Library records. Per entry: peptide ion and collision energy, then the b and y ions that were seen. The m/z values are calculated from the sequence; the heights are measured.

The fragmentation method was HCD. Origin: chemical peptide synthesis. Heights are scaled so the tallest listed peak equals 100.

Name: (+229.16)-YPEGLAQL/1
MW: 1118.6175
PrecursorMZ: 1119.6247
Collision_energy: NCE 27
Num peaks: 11
260.160 2 y2
331.198 2 y3
393.234 64 b1
490.286 4 b2
501.303 2 y5
619.329 28 b3
676.350 12 b4
727.398 100 y7
789.434 39 b5
860.472 40 b6
988.530 39 b7

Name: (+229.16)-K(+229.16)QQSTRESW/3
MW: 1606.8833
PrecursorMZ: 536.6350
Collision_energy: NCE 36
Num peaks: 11
205.097 67 y1
292.129 61 y2
294.218 65 b1 2+
358.247 45 b2 2+
422.276 55 b3 2+
465.792 61 b4 2+
516.316 39 b5 2+
678.321 22 y5
765.353 57 y6
893.411 51 y7
1021.470 100 y8

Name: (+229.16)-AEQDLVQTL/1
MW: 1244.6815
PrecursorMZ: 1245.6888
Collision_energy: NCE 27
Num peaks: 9
301.207 5 b1
430.250 12 b2
558.308 13 b3
673.335 54 b4
786.419 57 b5
885.488 100 b6
945.489 1 y8
1013.547 56 b7
1114.594 33 b8

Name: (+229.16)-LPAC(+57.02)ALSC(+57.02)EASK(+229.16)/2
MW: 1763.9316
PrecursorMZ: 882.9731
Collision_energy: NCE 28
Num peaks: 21
343.254 100 b1
376.276 11 y1
440.307 3 b2
463.308 11 y2
511.344 5 b3
534.345 15 y3
663.387 5 y4
671.375 5 b4
711.850 35 y11 2+
742.412 5 b5
823.418 9 y5
855.496 8 b6
910.450 20 y6
942.528 3 b7
1023.534 8 y7
1094.571 5 y8
1231.601 3 b9
1254.602 4 y9
1302.638 3 b10
1325.639 1 y10
1422.692 39 y11

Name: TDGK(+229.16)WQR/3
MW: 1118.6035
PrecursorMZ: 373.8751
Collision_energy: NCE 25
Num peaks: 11
175.119 22 y1
217.082 11 b2
245.132 1 y3 2+
274.103 3 b3
303.178 6 y2
316.184 2 b4 2+
423.761 10 y4 2+
452.272 100 y5 2+
489.257 22 y3
509.785 62 y6 2+
631.361 2 b4

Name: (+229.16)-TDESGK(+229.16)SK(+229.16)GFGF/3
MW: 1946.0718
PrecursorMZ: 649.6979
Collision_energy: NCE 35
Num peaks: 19
166.086 3 y1
223.108 6 y2
331.218 30 b1
446.245 100 b2
538.803 21 b6 2+
575.287 29 b3
582.319 9 b7 2+
614.876 8 y7 2+
643.387 23 y8 2+
662.319 9 b4
686.903 37 y9 2+
719.341 4 b5
751.424 58 y10 2+
760.948 1 b8 2+
784.456 20 y5
789.459 2 b9 2+
808.938 22 y11 2+
871.488 14 y6
1076.599 2 b6